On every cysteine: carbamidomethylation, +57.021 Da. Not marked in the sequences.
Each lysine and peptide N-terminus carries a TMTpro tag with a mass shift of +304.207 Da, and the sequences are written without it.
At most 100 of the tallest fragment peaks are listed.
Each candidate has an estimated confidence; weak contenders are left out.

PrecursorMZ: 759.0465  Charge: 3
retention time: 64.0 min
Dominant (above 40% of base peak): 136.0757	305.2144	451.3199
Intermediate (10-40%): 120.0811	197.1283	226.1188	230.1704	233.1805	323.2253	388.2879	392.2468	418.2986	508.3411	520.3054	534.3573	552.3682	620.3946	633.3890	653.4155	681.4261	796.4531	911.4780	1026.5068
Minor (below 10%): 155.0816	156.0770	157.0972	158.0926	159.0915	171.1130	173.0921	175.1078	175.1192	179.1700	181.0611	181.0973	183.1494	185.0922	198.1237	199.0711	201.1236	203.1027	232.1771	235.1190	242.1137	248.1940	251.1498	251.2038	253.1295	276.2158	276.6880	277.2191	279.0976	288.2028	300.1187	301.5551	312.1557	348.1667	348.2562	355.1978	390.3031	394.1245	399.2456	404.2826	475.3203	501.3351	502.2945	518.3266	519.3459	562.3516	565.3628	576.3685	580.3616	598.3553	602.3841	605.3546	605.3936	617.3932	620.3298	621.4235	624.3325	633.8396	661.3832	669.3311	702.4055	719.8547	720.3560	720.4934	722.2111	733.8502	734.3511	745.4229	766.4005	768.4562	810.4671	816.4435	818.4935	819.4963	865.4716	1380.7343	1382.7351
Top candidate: SQLYDDLM(+15.99)DEFM(+15.99)K 0.90
PTMs: oxidation on M8 and oxidation on M12 | Chemical formula: C87[13C]14H157N17[15N]4O33S2 | Monoisotopic mass: 2274.1045 Da | Share of listed intensity explained: 45% | Backbone bonds with an ion: 9 of 12 | Order not fixed by the main ion series: L7-E10
Ions assigned: y1 = 451.3199, y2 = 598.3553, y3 = 745.4229, b1 = 392.2468, b2 = 520.3054, b3 = 633.3890, b4 = 796.4531, b5 = 911.4780, b6 = 1026.5068, y2-CH4SO = 534.3573, y3-CH4SO = 681.4261, y4-CH4SO = 810.4671, b2-H2O = 502.2945, a3 = 605.3936, a4 = 768.4562, int. YDD = 394.1245, imm. F = 120.0811, imm. Y = 136.0757, whole tag = 305.2144

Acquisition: Organism: Rattus norvegicus. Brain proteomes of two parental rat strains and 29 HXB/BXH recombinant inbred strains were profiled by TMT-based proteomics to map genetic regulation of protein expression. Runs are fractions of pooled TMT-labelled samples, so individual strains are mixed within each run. The sample: material: whole brain. Cleavage enzyme: trypsin. Acquisition details: instrument Orbitrap Fusion, fragmentation HCD.